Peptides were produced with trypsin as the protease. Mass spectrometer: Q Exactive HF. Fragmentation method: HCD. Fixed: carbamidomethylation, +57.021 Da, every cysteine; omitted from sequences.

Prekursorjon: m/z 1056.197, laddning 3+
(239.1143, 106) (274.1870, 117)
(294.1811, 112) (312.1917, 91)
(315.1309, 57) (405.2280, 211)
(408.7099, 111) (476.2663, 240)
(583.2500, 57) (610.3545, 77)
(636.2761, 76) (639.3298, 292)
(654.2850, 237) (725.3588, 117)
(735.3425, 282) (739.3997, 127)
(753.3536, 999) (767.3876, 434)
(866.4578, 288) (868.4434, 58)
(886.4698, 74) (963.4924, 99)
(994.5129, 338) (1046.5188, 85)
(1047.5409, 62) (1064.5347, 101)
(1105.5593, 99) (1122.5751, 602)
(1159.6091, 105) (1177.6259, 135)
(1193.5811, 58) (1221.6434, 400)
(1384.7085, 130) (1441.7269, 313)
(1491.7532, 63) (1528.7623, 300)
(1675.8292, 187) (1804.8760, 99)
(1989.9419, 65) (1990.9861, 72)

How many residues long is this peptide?
28 residues.

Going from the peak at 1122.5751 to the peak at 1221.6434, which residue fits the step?
A residue mass of 99.0684, that of valine (V), matches the observed gap of 99.0683.

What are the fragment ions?
274.1870  y2 +VR
405.2280  y3 +M
476.2663  y4 +A
639.3298  y5 +Y
767.3876  y6 +Q
866.4578  y7 +V
994.5129  y8 +Q
1122.5751  y9 +Q
1221.6434  y10 +V
1384.7085  y11 +Y
1441.7269  y12 +G
1528.7623  y13 +S
1675.8292  y14 +F
1804.8760  y15 +E
1989.9419  y17 +GQ
239.1143  b2 +TH
583.2500  b5 +TQD
654.2850  b6 +A
753.3536  b7 +V
963.4924  b9 +PL
1064.5347  b10 +T
1177.6259  b11 +L
1491.7532  b14 +GQE
636.2761  b6-H2O
735.3425  b7-H2O
1159.6091  b11-H2O
725.3588  a7
294.1811  int. PLT-H2O
312.1917  int. PLT
315.1309  int. QDA
610.3545  int. PLTLGQ

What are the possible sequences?
  THTQDAVPLTLGQEFSGYVQQVQYAMVR | high, 99%

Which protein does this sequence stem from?
Fumarate hydratase, mitochondrial (Fh, P97807), residues 231 to 258.

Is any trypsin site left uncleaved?
Zero.

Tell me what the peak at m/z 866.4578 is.
The ion y7 accounts for m/z 866.4578: the last 7 residues (VQYAMVR), charge 1+.

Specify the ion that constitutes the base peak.
Ion: b7. m/z: 753.3536. Corresponds to the first 7 residues (THTQDAV), charge 1+.